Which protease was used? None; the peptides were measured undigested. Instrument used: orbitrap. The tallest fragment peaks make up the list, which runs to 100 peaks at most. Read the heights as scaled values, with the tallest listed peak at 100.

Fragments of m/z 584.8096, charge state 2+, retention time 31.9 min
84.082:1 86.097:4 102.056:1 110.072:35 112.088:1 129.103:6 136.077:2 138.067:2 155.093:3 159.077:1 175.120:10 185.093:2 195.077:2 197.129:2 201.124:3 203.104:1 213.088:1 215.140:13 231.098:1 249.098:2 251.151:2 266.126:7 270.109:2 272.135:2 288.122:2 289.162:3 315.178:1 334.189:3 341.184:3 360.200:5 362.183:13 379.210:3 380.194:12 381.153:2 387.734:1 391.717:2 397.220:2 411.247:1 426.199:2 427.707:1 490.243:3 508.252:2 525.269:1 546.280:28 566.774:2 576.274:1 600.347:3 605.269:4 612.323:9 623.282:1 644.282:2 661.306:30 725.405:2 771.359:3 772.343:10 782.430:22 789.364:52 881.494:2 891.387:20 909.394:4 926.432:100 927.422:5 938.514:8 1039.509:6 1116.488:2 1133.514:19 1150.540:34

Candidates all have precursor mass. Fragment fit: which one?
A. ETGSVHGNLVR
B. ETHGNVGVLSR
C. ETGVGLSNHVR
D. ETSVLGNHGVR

ETGVGLSNHVR, option C.

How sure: firm, 99%
What each peak is:
L/I immonium: 86.097
a(1): 102.056
H immonium: 110.072
R-NH3 immonium: 112.088
y(1): 175.120
a(2): 203.104
b(2)-H2O: 213.088
b(2): 231.098
b(3)-H2O: 270.109
b(3): 288.122
y(7)²⁺: 391.717
y(3): 411.247
b(5)-H2O: 426.199
y(5): 612.323
y(6): 725.405
y(7): 782.430
y(8): 881.494
y(9): 938.514
Likely co-fragmented peptide: EIHQDWANR [z=2] - y(2) 289.162, y(3) 360.200, b(3) 380.194, b(4) 508.252, y(4) 546.280, b(5) 623.282, y(5) 661.306, y(6) 789.364, y(8) 1039.509